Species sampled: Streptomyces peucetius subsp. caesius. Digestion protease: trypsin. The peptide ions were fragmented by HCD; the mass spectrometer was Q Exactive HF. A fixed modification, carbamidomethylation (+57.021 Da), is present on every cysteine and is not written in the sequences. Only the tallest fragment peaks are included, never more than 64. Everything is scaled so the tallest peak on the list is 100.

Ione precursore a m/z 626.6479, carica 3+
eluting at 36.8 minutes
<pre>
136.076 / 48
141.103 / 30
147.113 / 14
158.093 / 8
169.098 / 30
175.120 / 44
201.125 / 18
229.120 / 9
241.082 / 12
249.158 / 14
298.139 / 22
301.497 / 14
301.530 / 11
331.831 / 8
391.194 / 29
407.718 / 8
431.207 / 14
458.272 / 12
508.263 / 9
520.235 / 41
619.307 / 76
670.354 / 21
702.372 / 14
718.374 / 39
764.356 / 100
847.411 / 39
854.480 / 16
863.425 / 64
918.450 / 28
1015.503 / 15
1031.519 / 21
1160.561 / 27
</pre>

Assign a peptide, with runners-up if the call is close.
{"YLSREDVPAEVVESER": 0.99}

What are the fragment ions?
175.120 y1 +R
391.194 y3 +SE
520.235 y4 +E
619.307 y5 +V
718.374 y6 +V
847.411 y7 +E
918.450 y8 +A
1015.503 y9 +P
508.263 y9^2
764.356 b6
863.425 b7 +V
1031.519 b9 +PA
1160.561 b10 +E
158.093 y1-NH3
249.158 a2
141.103 int PA-CO
169.098 int PA
201.125 int LS
229.120 int EV
298.139 int PAE
136.076 immonium Y

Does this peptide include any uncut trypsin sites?
Missed cleavage count: 1; located after R4.

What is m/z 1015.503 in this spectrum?
m/z 1015.503 corresponds to y9, i.e. the last 9 residues (PAEVVESER), charge 1+.

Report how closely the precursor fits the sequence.
Against the calculated m/z of 626.6462, the error is +2.8 ppm.

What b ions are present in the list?
b6, b7, b9 and b10.